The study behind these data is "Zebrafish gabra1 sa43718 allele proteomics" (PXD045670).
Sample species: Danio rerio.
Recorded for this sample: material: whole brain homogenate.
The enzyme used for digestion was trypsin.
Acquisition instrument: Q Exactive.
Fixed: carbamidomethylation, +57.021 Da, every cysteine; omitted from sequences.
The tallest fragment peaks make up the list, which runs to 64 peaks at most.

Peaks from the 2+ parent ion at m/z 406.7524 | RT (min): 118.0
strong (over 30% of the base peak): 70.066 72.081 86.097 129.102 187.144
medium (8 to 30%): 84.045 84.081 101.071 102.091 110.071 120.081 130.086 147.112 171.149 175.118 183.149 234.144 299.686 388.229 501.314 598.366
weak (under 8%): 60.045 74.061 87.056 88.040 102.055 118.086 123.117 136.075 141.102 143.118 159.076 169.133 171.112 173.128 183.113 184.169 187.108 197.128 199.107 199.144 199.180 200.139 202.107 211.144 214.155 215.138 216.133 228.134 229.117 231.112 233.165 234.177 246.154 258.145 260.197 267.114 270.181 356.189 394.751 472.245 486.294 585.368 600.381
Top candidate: TLPLGGVR
Confidence: 95%
Mods: none | Chemical formula: C36H65N11O10 | Monoisotopic mass: 811.4916 Da | Precursor error: -1.6 ppm | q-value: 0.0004 | Protein: Collagen alpha-1(XII) chain (col12a1b, A0A8M6YUY1) | Residues: 2027-2034 | Species: Danio rerio | Residues the ladder does not order: T1-L2, G5-V7
Labelled peaks:
mz,ion
70.066,imm(P)
72.081,imm(V)
74.061,a1
86.097,imm(L/I)
143.118,int LG-CO
171.112,int LG
175.118,y1
183.149,int LP-CO
187.144,a2
197.128,b2-H2O
211.144,int LP
215.138,b2
228.134,int LGG
299.686,y6 2+
388.229,y4
501.314,y5
598.366,y6